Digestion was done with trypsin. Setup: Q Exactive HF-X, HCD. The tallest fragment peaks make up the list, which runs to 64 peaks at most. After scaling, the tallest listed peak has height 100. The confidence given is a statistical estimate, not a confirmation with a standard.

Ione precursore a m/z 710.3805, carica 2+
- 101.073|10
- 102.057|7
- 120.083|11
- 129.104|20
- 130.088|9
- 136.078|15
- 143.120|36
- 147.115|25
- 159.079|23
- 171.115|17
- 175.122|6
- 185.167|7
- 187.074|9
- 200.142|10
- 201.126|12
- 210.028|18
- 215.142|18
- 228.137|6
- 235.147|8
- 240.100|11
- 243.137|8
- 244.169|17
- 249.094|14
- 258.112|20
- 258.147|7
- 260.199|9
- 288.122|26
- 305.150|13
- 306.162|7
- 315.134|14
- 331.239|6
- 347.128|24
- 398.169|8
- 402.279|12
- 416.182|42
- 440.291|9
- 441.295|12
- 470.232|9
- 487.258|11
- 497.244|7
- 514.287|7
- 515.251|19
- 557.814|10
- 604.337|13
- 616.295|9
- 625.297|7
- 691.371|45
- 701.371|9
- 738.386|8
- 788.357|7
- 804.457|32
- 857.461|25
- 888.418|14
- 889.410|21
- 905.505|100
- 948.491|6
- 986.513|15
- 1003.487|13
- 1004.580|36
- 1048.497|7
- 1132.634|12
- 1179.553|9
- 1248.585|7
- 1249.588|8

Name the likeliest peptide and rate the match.
TGEQVTLSSDAALK
Confidence: secure, 99%

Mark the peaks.
101.073  Q immonium
102.057  E immonium
129.104  y1-H2O
130.088  y1-NH3
147.115  y1
159.079  b2
187.074  internal GE
200.142  internal QV-CO
201.126  internal VT
215.142  internal TL
228.137  internal QV
240.100  internal EQ-H2O
258.112  internal EQ
260.199  y2
288.122  b3
315.134  internal GEQ
331.239  y3
398.169  b4-H2O
402.279  y4
416.182  b4
487.258  a5
497.244  b5-H2O
515.251  b5
557.814  y11-H2O 2+
604.337  y6
616.295  b6
691.371  y7
701.371  prec-H2O 2+
804.457  y8
905.505  y9
1004.580  y10
1132.634  y11

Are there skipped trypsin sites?
Zero.

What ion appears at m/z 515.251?
The ion b5 gives the peak at m/z 515.251; it corresponds to the first 5 residues (TGEQV), charge 1+.